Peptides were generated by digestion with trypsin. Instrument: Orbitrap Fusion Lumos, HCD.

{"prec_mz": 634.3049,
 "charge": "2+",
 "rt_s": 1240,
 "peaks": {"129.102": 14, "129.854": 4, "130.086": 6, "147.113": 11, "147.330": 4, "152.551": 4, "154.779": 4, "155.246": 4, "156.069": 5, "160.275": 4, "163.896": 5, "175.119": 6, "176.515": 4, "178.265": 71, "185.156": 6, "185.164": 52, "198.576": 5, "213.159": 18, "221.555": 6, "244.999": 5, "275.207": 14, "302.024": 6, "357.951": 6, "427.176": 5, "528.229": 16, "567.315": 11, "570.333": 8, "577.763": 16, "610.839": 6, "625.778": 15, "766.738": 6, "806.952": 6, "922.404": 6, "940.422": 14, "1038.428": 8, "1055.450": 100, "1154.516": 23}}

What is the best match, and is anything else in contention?
IVDDEEYEKK
Chance of being right: 0.99
Close rivals: none

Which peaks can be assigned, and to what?
y1-H2O = 129.10, y1-NH3 = 130.09, y1 = 147.11, a2 = 185.16, b2 = 213.16, y2 = 275.21, y8^2 = 528.23, y4 = 567.32, y9^2 = 577.76, y7 = 940.42, y8-NH3 = 1038.43, y8 = 1055.45, y9 = 1154.52

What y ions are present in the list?
y1, y2, y4, y7, y8 and y9.